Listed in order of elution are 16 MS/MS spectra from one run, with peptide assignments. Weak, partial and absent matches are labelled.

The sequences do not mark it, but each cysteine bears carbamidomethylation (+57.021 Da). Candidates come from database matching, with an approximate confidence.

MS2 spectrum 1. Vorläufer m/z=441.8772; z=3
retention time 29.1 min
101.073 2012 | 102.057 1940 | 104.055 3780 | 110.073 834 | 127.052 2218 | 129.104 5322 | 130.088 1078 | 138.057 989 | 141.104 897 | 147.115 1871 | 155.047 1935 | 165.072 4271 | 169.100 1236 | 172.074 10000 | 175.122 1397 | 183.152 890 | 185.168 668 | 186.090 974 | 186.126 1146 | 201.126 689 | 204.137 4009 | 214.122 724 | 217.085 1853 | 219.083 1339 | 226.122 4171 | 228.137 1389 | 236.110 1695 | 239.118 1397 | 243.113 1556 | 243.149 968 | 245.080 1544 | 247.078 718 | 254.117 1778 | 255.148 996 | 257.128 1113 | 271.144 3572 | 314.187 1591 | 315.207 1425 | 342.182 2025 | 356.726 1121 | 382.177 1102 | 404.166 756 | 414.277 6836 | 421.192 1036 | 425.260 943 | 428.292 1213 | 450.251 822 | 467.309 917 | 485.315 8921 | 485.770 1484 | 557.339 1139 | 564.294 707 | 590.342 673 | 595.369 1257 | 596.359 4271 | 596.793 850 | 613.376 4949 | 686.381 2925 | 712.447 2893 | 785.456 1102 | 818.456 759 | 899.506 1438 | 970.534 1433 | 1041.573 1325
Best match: MDEEDLM[Oxidation]KPAK as its M+1 isotope (confidence 0.75)
Fragment annotation:
102.057 → Imm-E
104.055 → Imm-M
129.104 → y1-H2O
130.088 → y1-NH3
147.115 → y1
201.126 → y2-NH3
219.083 → a2
247.078 → b2
315.207 → y3
590.342 → y5
818.456 → y7

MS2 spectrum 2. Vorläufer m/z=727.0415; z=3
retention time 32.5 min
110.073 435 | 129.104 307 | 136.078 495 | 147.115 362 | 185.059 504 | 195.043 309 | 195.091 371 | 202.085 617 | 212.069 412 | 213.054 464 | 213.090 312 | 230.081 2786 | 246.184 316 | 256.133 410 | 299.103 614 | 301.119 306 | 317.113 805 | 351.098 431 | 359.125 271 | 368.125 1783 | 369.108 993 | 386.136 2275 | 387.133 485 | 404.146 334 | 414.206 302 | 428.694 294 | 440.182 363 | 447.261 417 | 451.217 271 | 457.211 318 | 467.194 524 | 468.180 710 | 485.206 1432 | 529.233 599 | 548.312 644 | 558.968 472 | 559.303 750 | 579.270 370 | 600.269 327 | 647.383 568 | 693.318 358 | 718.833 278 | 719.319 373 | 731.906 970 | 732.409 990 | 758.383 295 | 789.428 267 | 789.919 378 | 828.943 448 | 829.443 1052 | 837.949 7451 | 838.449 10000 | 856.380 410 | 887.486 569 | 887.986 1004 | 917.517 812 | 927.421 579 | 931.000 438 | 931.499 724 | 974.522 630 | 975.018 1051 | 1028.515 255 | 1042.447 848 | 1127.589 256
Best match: DNSSVPDTTTNKGNVVTSNVK as its M+2 isotope (confidence 0.99)
Formula: C88H149N27O37; Backbone bonds with an ion: 12 of 20; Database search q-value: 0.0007
Fragment annotation:
129.104 → y1-H2O
147.115 → y1
202.085 → a2
212.069 → b2-H2O
213.054 → b2-NH3
213.090 → internal PD
230.081 → b2
246.184 → y2
299.103 → b3-H2O
317.113 → b3
386.136 → b4-H2O
404.146 → b4
447.261 → y4
485.206 → b5-H2O
548.312 → y5
600.269 → b6
647.383 → y6
731.906 → y14^2
732.409 → y14^2 isotope
789.428 → y15^2
828.943 → y16-H2O^2
829.443 → y16-H2O^2 isotope
837.949 → y16^2
838.449 → y16^2 isotope
887.486 → y17^2
887.986 → y17^2 isotope
917.517 → y9
931.000 → y18^2
931.499 → y18^2 isotope
974.522 → y19^2
975.018 → y19^2 isotope

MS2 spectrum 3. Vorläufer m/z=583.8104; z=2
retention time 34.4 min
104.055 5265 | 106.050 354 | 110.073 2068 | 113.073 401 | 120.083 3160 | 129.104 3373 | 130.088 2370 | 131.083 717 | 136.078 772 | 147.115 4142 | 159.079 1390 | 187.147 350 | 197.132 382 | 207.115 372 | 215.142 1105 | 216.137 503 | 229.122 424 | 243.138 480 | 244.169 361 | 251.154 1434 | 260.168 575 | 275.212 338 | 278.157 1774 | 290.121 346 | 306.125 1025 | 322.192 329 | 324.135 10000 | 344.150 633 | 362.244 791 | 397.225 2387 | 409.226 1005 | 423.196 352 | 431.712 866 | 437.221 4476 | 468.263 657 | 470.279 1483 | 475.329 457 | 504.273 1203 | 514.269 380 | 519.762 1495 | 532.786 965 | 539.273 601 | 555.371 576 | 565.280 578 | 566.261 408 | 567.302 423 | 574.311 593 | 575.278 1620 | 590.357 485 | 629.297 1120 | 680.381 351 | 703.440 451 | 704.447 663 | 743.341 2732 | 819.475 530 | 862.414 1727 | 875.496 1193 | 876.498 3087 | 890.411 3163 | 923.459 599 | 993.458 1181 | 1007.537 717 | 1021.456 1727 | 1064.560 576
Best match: TGMGDIDISKK as its M+2 isotope (confidence 0.99)
Formula: C48H85N13O18S; Backbone bonds with an ion: 8 of 10; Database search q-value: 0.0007
Fragment annotation:
104.055 → Imm-M
129.104 → y1-H2O
130.088 → y1-NH3
131.083 → a2
147.115 → y1
159.079 → b2
275.212 → y2
290.121 → b3
344.150 → internal DID
362.244 → y3
475.329 → y4
590.357 → y5
703.440 → y6
704.447 → y6 isotope
862.414 → a9
875.496 → y8
876.498 → y8 isotope
890.411 → b9

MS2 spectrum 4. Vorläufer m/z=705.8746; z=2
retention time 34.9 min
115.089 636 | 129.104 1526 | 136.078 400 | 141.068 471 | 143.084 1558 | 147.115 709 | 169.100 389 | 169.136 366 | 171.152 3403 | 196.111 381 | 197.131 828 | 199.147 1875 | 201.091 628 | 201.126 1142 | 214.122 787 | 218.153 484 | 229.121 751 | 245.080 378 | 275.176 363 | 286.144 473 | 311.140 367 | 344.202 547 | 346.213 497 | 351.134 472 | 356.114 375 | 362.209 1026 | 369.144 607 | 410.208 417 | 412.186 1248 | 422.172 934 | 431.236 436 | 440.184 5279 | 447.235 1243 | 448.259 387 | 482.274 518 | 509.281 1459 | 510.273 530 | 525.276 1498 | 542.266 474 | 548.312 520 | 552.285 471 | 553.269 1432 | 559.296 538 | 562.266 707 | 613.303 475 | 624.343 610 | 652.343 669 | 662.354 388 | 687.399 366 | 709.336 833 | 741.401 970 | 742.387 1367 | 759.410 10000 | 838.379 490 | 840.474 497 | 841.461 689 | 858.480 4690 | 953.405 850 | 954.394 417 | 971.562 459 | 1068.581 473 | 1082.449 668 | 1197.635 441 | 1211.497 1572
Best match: AAAEN[Ammonia-loss]IVPNTTGAAK (confidence 0.75)
Fragment annotation:
115.089 → a2
129.104 → y1-H2O
143.084 → b2
147.115 → y1
169.136 → internal VP-CO
196.111 → b3-H2O
197.131 → internal VP
201.091 → internal AE
201.126 → y2-NH3
214.122 → b3
218.153 → y2
346.213 → y4
369.144 → internal AAEN[Ammonia-loss]
412.186 → a5
422.172 → b5-H2O
440.184 → b5
525.276 → a6
542.266 → internal PNTTGA
548.312 → y6
553.269 → b6
624.343 → a7
652.343 → b7
662.354 → y7
741.401 → y8-H2O
742.387 → y8-NH3
759.410 → y8
840.474 → y9-H2O
841.461 → y9-NH3
858.480 → y9
971.562 → y10
1068.581 → y11
1197.635 → y12

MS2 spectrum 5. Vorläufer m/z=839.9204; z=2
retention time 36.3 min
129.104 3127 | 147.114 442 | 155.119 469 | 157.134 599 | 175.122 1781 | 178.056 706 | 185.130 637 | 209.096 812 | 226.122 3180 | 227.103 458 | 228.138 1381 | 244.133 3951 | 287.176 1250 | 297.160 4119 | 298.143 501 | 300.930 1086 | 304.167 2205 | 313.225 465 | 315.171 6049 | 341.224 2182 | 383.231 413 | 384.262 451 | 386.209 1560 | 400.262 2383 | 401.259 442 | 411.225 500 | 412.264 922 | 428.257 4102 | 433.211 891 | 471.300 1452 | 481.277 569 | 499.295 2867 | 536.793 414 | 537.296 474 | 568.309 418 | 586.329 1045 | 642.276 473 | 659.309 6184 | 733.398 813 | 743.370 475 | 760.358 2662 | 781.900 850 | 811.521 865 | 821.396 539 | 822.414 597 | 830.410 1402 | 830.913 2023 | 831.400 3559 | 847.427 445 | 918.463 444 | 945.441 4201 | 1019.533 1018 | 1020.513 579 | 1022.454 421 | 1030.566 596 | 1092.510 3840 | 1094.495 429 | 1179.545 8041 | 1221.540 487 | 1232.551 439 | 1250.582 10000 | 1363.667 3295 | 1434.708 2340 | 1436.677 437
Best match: DKAIASFNATPEEER as its M+1 isotope (confidence 0.99)
Formula: C71H112N20O27; Backbone bonds with an ion: 13 of 14; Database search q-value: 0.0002
Fragment annotation:
157.134 → internal AI-CO
175.122 → y1
185.130 → internal AI
226.122 → b2-H2O
227.103 → b2-NH3
244.133 → b2
287.176 → a3
297.160 → b3-H2O
298.143 → b3-NH3
304.167 → y2
315.171 → b3
400.262 → a4
411.225 → b4-NH3
428.257 → b4
433.211 → y3
471.300 → a5
499.295 → b5
586.329 → b6
642.276 → y5-NH3
659.309 → y5
733.398 → b7
760.358 → y6
781.900 → y14^2
830.410 → precursor-H2O^2
830.913 → precursor-NH3^2
831.400 → y7
945.441 → y8
1019.533 → b10
1092.510 → y9
1179.545 → y10
1250.582 → y11
1363.667 → y12
1434.708 → y13

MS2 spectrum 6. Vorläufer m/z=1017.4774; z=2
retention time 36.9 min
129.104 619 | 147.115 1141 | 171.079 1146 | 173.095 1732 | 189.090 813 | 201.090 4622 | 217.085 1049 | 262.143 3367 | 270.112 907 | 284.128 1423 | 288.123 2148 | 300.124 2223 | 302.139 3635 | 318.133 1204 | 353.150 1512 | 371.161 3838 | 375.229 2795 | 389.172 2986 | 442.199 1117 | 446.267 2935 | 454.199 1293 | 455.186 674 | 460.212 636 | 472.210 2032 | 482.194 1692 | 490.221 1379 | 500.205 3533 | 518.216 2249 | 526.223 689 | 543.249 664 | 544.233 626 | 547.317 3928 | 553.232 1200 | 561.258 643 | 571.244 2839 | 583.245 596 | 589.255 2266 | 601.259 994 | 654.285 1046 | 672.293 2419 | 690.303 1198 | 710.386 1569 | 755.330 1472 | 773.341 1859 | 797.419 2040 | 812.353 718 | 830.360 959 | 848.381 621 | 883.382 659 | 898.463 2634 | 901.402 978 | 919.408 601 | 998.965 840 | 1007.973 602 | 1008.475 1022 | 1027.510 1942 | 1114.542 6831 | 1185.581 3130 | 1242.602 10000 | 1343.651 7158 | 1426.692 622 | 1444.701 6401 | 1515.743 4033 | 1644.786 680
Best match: AETSEATTGASETSYTALDK as its M+1 isotope (confidence 0.99)
Formula: C83H133N21O38; Backbone bonds with an ion: 18 of 19; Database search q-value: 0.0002
Fragment annotation:
129.104 → y1-H2O
147.115 → y1
171.079 → internal TS-H2O
173.095 → a2
189.090 → internal TS
201.090 → b2
217.085 → internal SE
262.143 → y2
270.112 → internal SEA-H2O
284.128 → b3-H2O
288.123 → internal SEA
300.124 → internal ETS-H2O
302.139 → b3
318.133 → internal ETS
371.161 → b4-H2O
375.229 → y3
389.172 → b4
446.267 → y4
490.221 → a5
500.205 → b5-H2O
518.216 → b5
547.317 → y5
561.258 → a6
571.244 → b6-H2O
589.255 → b6
672.293 → b7-H2O
690.303 → b7
710.386 → y6
773.341 → b8-H2O
797.419 → y7
830.360 → b9-H2O
848.381 → b9
898.463 → y8
901.402 → b10-H2O
919.408 → b10
1007.973 → precursor-H2O^2
1008.475 → precursor-H2O^2 isotope
1027.510 → y9
1114.542 → y10
1185.581 → y11
1242.602 → y12
1343.651 → y13
1426.692 → y14-H2O
1444.701 → y14
1515.743 → y15
1644.786 → y16

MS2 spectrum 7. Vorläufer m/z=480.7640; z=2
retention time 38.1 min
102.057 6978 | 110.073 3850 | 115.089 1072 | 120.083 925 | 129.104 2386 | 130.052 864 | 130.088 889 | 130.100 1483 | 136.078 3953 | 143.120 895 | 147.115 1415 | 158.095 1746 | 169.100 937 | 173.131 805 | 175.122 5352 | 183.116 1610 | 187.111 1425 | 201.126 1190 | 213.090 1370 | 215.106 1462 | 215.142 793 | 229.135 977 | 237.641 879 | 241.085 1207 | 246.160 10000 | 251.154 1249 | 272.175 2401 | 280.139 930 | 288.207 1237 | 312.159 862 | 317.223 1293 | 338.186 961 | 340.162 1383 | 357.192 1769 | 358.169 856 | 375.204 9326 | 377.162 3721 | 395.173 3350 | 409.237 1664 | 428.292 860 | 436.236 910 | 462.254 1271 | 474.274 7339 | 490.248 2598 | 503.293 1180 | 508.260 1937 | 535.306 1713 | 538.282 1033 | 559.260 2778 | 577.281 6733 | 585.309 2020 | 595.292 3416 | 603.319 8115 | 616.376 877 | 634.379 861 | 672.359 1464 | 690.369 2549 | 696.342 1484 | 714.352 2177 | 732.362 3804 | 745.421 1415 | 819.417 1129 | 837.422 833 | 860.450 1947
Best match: VDELADGLK as its M+1 isotope (confidence 0.85)
Formula: C41H70N10O16; Backbone bonds with an ion: 6 of 8; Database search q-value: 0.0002
Fragment annotation:
102.057 → Imm-E
129.104 → y1-H2O
130.088 → y1-NH3
147.115 → y1
187.111 → a2
215.106 → b2
317.223 → y3
503.293 → y5
616.376 → y6
745.421 → y7
860.450 → y8

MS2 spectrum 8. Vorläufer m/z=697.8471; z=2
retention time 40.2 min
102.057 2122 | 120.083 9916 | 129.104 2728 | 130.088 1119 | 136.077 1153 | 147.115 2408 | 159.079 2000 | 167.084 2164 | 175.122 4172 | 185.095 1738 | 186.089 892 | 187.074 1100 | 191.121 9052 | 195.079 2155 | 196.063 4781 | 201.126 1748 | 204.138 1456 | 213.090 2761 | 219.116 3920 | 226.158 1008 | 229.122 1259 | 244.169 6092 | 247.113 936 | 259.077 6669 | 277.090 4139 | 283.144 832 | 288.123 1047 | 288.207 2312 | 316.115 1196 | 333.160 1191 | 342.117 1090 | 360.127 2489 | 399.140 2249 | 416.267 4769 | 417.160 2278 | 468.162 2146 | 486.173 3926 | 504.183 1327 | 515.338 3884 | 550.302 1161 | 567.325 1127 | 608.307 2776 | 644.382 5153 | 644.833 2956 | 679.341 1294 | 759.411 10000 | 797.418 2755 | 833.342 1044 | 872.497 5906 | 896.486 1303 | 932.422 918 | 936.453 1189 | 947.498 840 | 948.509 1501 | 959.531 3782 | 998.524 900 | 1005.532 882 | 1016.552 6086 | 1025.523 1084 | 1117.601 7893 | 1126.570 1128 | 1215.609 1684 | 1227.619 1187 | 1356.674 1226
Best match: EM[Oxidation]TGSLDEVQIR as its M+1 isotope (confidence 0.99)
Formula: C56H96N16O23S; Backbone bonds with an ion: 10 of 11; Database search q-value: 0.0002
Fragment annotation:
102.057 → a1
159.079 → internal TG
175.122 → y1
201.126 → internal SL
213.090 → b2-CH4SO
229.122 → internal LD
259.077 → b2-H2O
277.090 → b2
288.207 → y2
360.127 → b3-H2O
416.267 → y3
504.183 → b5-H2O
515.338 → y4
550.302 → y10-H2O^2
644.382 → y5
759.411 → y6
872.497 → y7
959.531 → y8
1016.552 → y9
1117.601 → y10

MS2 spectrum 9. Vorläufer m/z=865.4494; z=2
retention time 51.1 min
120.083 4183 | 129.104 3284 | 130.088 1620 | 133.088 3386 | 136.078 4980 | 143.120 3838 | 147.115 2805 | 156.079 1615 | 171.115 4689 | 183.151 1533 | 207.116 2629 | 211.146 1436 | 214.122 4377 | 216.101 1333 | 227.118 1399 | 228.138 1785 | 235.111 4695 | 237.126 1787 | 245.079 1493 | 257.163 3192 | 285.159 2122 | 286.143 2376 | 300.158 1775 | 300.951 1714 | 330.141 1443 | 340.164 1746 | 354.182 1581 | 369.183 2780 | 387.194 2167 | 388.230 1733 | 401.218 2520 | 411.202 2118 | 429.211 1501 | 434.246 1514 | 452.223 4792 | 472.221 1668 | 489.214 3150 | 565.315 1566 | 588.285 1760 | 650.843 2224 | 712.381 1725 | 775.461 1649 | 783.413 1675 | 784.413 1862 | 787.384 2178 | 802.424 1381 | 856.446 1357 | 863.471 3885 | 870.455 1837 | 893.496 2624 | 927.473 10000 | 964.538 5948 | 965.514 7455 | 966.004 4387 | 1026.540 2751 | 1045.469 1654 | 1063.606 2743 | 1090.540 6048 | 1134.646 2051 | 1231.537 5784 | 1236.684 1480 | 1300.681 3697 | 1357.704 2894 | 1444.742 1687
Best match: VGGASGPLYGSAFISM[Oxidation]AK as its M+1 isotope (confidence 0.99)
Formula: C77H121N19O24S; Backbone bonds with an ion: 12 of 17; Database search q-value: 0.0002
Fragment annotation:
120.083 → Imm-F
129.104 → a2
130.088 → y1-NH3
136.078 → Imm-Y
147.115 → y1
214.122 → b3
216.101 → internal GAS
257.163 → a4
285.159 → b4
354.182 → b5-H2O
401.218 → a6
411.202 → b6-H2O
429.211 → b6
452.223 → y4
565.315 → y5
650.843 → y12^2
712.381 → y6
783.413 → y7
784.413 → b9-H2O
802.424 → b9
863.471 → y9-CH4SO
870.455 → y8
927.473 → y9
1026.540 → y10-CH4SO
1090.540 → y10
1236.684 → y12-CH4SO
1300.681 → y12
1357.704 → y13
1444.742 → y14

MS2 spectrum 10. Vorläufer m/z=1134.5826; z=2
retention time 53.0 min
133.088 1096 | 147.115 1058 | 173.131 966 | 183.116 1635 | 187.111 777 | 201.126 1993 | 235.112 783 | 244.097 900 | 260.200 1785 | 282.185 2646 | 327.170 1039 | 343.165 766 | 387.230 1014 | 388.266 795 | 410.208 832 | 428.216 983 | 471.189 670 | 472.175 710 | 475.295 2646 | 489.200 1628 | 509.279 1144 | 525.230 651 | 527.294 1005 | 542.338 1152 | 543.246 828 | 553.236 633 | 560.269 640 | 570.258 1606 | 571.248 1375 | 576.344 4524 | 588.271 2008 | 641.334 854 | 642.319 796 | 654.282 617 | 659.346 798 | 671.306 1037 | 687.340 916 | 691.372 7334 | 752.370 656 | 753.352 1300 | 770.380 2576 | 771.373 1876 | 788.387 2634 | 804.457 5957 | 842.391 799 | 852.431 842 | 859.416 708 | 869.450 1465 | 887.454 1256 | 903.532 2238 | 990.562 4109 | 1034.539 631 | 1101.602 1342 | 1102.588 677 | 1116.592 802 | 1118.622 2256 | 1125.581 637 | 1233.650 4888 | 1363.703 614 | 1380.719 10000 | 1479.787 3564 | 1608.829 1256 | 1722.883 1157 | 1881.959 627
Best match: VTVSGTNEVFDQSVIDTSQLK as its M+1 isotope (confidence 0.90)
Formula: C97H159N25O37; Backbone bonds with an ion: 16 of 20; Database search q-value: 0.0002
Fragment annotation:
147.115 → y1
173.131 → a2
183.116 → b2-H2O
187.111 → internal VS
201.126 → b2
244.097 → internal NE
260.200 → y2
282.185 → b3-H2O
343.165 → internal NEV
387.230 → b4
475.295 → y4
527.294 → b6-H2O
576.344 → y5
641.334 → b7-H2O
642.319 → b7-NH3
659.346 → b7
691.372 → y6
770.380 → b8-H2O
788.387 → b8
804.457 → y7
869.450 → b9-H2O
887.454 → b9
903.532 → y8
990.562 → y9
1034.539 → b10
1101.602 → y10-NH3
1118.622 → y10
1125.581 → precursor-NH3^2
1233.650 → y11
1363.703 → y12-NH3
1380.719 → y12
1479.787 → y13
1608.829 → y14
1722.883 → y15

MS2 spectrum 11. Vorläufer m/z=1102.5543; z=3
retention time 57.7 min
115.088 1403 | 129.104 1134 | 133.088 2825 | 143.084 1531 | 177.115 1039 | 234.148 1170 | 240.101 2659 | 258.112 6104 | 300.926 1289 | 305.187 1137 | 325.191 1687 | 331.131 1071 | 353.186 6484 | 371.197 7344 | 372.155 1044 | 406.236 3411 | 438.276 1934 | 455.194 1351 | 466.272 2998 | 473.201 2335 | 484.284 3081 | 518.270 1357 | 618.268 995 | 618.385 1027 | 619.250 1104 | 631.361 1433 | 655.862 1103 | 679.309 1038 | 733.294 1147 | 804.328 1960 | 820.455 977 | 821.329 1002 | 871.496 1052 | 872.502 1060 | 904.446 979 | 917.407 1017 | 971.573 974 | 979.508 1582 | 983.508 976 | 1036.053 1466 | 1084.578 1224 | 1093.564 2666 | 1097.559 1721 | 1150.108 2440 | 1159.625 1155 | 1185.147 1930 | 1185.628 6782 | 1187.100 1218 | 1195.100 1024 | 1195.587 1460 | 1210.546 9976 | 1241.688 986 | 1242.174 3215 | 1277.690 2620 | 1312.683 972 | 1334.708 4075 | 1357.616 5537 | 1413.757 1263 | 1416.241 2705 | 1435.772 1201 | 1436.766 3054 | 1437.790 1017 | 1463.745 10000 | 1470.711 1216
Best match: AADNTYNAIALDITEDKATTLN[Deamidated]YSDLVTASK as its M+2 isotope (confidence 0.90)
Formula: C142H227N35O55; Backbone bonds with an ion: 20 of 30
Fragment annotation:
115.088 → a2
129.104 → y1-H2O
143.084 → b2
234.148 → y2
240.101 → b3-H2O
258.112 → b3
305.187 → y3
331.131 → internal DNT
372.155 → b4
406.236 → y4
455.194 → b5-H2O
473.201 → b5
618.268 → b6-H2O
618.385 → y6
619.250 → b6-NH3
733.294 → b7-NH3
804.328 → b8-NH3
820.455 → y8
917.407 → b9-NH3
979.508 → y18^2
983.508 → y9
1036.053 → y19^2
1093.564 → y20^2
1150.108 → y21^2
1185.628 → y22^2
1242.174 → y23^2
1277.690 → y24^2
1312.683 → y12
1334.708 → y25^2
1413.757 → y13
1416.241 → y26^2

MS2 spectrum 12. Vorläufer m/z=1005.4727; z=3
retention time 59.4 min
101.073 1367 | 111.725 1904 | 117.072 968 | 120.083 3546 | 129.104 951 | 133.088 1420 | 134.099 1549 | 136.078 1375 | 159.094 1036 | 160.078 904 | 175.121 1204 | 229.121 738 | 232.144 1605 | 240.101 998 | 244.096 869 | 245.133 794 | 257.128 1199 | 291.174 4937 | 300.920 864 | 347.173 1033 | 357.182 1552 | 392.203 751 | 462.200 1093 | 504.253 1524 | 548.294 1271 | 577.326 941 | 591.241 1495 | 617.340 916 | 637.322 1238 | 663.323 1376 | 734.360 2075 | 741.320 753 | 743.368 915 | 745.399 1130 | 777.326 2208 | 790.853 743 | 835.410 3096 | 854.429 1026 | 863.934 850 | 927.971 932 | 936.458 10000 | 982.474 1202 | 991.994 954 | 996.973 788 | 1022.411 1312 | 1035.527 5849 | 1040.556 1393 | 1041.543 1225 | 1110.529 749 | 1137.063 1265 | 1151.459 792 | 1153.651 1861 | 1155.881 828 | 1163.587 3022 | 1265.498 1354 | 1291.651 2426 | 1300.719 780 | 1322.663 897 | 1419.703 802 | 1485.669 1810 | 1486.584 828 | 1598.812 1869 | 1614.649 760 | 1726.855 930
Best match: VATLKPDEWLFVEGYNENMWEDDGR as its M+1 isotope (confidence 0.95)
Formula: C135H193N33O44S; Backbone bonds with an ion: 13 of 24; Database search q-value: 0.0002
Fragment annotation:
120.083 → Imm-F
136.078 → Imm-Y
159.094 → Imm-W
175.121 → y1
232.144 → y2
347.173 → y3
462.200 → y4
577.326 → b10^2
591.241 → y5
777.326 → y6
1022.411 → y8
1040.556 → b9
1110.529 → b19-NH3^2
1151.459 → y9
1153.651 → b10
1265.498 → y10
1300.719 → b11
1614.649 → y13

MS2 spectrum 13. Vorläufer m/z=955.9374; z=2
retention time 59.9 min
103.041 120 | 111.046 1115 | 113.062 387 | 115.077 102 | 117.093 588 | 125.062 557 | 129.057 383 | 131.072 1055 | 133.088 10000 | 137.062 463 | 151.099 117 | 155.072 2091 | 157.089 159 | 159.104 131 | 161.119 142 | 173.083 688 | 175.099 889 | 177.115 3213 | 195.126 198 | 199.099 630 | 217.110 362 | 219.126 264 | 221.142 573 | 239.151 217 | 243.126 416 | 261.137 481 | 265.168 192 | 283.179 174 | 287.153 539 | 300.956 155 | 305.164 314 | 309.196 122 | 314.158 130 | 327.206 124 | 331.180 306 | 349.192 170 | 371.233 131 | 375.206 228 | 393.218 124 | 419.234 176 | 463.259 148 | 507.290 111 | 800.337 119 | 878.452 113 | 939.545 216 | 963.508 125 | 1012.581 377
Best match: LSMIDFYNDDLCFEK as its M+1 isotope (confidence 0.55)
Fragment annotation:
314.158 → b3-H2O

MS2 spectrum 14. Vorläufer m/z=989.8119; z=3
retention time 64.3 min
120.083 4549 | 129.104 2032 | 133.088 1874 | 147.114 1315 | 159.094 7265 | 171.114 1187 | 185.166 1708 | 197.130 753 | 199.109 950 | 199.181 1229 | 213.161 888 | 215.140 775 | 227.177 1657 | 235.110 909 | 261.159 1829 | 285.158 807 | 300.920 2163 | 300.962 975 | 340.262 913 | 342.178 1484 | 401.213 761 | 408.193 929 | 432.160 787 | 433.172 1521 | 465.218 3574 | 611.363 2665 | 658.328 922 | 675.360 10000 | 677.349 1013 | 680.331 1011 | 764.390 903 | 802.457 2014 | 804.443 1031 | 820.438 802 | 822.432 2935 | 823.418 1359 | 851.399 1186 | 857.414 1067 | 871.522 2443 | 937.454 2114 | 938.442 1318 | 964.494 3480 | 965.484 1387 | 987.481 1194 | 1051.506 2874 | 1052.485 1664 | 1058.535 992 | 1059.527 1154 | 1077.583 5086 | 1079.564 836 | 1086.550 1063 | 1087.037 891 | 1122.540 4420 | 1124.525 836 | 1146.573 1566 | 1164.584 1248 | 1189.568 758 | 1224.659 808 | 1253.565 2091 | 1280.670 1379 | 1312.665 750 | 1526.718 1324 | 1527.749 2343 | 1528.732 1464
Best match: GVQISHDNLISFSEWMANDFPLGM[Oxidation]NK as its M+1 isotope (confidence 0.99)
Formula: C131H196N34O41S2; Backbone bonds with an ion: 16 of 25; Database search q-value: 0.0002
Fragment annotation:
120.083 → Imm-F
129.104 → a2
147.114 → y1
159.094 → Imm-W
171.114 → internal LG
199.181 → internal LI-CO
227.177 → internal LI
235.110 → internal SF
261.159 → y2
285.158 → b3
408.193 → y3
432.160 → internal MAND
465.218 → y4
658.328 → y6-NH3
675.360 → y6
764.390 → b14^2
822.432 → y7
823.418 → a8
851.399 → b8
857.414 → b15^2
937.454 → y8
964.494 → b9
1051.506 → y9
1058.535 → y10-CH4SO
1077.583 → b10
1122.540 → y10
1146.573 → b11-H2O
1164.584 → b11
1253.565 → y11
1527.749 → b14

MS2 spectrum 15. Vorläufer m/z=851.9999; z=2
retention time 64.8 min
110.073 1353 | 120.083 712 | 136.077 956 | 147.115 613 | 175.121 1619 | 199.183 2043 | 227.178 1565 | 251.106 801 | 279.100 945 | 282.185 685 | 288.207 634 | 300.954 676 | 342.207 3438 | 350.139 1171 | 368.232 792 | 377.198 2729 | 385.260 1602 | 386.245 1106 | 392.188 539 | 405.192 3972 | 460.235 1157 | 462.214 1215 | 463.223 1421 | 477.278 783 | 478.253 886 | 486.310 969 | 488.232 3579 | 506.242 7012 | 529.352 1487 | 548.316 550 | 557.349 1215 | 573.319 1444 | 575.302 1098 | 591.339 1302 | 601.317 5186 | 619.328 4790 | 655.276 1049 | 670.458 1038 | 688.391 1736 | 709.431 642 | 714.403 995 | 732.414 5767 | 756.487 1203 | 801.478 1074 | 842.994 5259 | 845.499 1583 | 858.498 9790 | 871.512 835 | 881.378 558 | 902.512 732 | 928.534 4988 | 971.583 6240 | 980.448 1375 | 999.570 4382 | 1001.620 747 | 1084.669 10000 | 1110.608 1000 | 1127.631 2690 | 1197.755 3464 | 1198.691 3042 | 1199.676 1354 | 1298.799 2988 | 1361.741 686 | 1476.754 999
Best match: LN[Ammonia-loss]GHTILIGLMATPIR (confidence 0.70)
Fragment annotation:
110.073 → Imm-H
175.121 → y1
199.183 → internal IL-CO
227.178 → internal IL
251.106 → b3-NH3
288.207 → y2
368.232 → y3-NH3
377.198 → a4
385.260 → y3
405.192 → b4
486.310 → y4
488.232 → b5-H2O
506.242 → b5
557.349 → y5
601.317 → b6-H2O
619.328 → b6
688.391 → y6
709.431 → y13-H2O^2
714.403 → b7-H2O
732.414 → b7
801.478 → y7
842.994 → precursor-H2O^2
845.499 → b8
858.498 → y8
971.583 → y9
1084.669 → y10
1197.755 → y11
1199.676 → b12-H2O
1298.799 → y12

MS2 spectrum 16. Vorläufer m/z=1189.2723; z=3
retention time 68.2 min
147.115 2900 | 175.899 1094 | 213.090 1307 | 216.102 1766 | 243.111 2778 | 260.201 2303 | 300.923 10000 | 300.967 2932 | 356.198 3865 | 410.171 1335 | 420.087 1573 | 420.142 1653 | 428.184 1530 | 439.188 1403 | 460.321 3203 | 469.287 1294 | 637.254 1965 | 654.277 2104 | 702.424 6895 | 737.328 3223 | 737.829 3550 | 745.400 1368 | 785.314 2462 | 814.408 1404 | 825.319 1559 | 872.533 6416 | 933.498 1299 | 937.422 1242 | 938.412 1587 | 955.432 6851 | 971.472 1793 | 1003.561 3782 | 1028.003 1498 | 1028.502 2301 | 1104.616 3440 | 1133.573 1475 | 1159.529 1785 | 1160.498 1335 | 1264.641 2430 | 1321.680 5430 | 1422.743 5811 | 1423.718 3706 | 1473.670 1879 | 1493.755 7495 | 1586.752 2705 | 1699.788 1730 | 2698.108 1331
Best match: QSPDPEM[Oxidation]GIGFENALIQNIATGCTMGINQSLLK as its M+2 isotope (confidence 0.70); alternatively QSPDPEMGIGFENALIQNIATGCTM[Oxidation]GINQSLLK as its M+2 isotope (confidence 0.20)
These differ only in where the modification sits.
Fragment annotation under the best match:
147.115 → y1
216.102 → b2
260.201 → y2
356.198 → internal IQN
410.171 → b4-H2O
428.184 → b4
439.188 → internal PDPE
460.321 → y4
469.287 → internal LIQN
637.254 → b6-NH3
654.277 → b6
702.424 → y6
872.533 → y8
1003.561 → y9
1104.616 → y10
1264.641 → y11
1321.680 → y12
1422.743 → y13
1493.755 → y14

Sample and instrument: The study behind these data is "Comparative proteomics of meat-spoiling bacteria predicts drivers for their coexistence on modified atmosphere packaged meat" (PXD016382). Five meat-spoiling bacteria (Brochothrix thermosphacta and four lactic acid bacteria of the genera Carnobacterium and Leuconostoc) were grown in a meat simulation medium under constant aeration with air, 100% N2, 30% CO2/70% O2 or 30% CO2/70% N2. The study asks how oxygen and carbon dioxide reshape each species' proteome, using label-free quantitative proteomics of exponential-phase cells from triplicate cultures. Sample conditions: material: bacterial cells; medium: meat simulation medium; time: exponential growth phase. The sample was digested using trypsin. Run on Q Exactive HF-X, fragmented with HCD.